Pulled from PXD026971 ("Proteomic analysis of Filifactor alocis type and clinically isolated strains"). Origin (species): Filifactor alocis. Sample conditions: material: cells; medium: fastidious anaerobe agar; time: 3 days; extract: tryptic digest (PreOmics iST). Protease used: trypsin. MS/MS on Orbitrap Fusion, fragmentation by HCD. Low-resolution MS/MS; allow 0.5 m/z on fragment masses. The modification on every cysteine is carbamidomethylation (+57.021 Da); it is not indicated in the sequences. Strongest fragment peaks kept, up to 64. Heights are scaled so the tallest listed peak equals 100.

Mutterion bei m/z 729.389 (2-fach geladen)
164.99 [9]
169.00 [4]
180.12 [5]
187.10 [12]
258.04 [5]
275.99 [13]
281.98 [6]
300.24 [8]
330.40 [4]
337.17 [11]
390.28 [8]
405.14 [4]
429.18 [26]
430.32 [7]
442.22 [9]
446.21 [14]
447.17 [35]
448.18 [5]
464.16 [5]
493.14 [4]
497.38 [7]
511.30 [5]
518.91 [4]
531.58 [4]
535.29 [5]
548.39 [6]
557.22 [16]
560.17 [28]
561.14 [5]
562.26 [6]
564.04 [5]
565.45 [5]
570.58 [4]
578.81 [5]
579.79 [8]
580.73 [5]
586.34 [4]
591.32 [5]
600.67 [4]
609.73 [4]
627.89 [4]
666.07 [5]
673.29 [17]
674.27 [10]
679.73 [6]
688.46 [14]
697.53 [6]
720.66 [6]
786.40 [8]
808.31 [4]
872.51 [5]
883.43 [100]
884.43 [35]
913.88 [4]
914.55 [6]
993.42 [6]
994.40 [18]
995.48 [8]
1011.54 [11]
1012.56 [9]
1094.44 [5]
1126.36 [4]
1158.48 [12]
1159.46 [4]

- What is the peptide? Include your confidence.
  EGIM(+15.99)QPILLGNEK (very high, 99%)

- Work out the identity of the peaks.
  b2-H2O	169.00
b2	187.10
y2-H2O	258.04
y2	275.99
b3-H2O	281.98
b3	300.24
y6++	337.17
y3	390.28
b4-H2O or y4-H2O	429.18
y8++	442.22
y4 or b4	447.17
b5-H2O	557.22
y5	560.17
y5 13C	561.14
y10++	579.79
y6	673.29
y7	786.40
y8	883.43
y8 13C	884.43
b9-NH3 or y9-NH3	994.40
y9 or b9	1011.54
y10	1158.48
y10 13C	1159.46